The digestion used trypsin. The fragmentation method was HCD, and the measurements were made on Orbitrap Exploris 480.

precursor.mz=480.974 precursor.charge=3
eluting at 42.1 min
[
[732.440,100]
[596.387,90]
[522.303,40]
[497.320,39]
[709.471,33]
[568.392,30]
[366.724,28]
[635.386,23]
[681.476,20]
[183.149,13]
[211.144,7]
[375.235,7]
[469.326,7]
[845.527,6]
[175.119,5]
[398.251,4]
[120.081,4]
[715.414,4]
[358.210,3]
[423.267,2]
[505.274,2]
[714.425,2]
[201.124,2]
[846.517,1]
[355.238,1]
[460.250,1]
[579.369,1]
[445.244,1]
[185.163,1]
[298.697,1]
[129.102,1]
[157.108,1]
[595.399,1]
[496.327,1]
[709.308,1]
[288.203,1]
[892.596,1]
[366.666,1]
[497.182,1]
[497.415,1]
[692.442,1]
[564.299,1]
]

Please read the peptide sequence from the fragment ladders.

The precursor m/z of 480.974 at charge 3+ translates to a neutral mass of 1439.900 Da.

y fragments, read from the C-terminus, starting with one water and one proton (19.018):
y1 175.119: +156.101 = R
y2 288.203: +113.084 = L/I
y3 375.235: +87.032 = S
y4 522.303: +147.068 = F
y5 635.386: +113.083 = L/I
y6 732.440: +97.054 = P
y7 845.527: +113.087 = L/I
Interval from the last y ion to the full peptide (MH+): 595.38 = an open gap

With a proton (1.007) as the starting point, the b ladder from the N-terminus reads:
b? 398.251: +397.244 = an open gap
b? 497.320: +99.069 = V
b? 596.387: +99.067 = V
b? 709.471: +113.084 = L/I

The steps fix (397.244 Da)VVLPLFSLR, where a mass stands for residues that they leave open. L = Leu or Ile.

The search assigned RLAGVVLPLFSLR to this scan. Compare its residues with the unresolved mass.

397.244 = RLAG (calculated 397.244)
Calculated mass 1439.898 Da; observed 1439.900 Da.

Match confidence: very high, 99%
Matched peaks:
120.081 → Imm-F
157.108 → y1-H2O
175.119 → y1
183.149 → int LP-CO
201.124 → int SL
211.144 → int LP
288.203 → y2
298.697 → b6++
355.238 → b7++
358.210 → y3-NH3
366.724 → y6++
375.235 → y3
398.251 → b4
423.267 → y7++
445.244 → int PLFS
469.326 → a5
497.320 → b5
505.274 → y4-NH3
522.303 → y4
568.392 → a6
596.387 → b6
635.386 → y5
681.476 → a7
692.442 → b7-NH3
709.471 → b7
714.425 → y6-H2O
715.414 → y6-NH3
732.440 → y6
845.527 → y7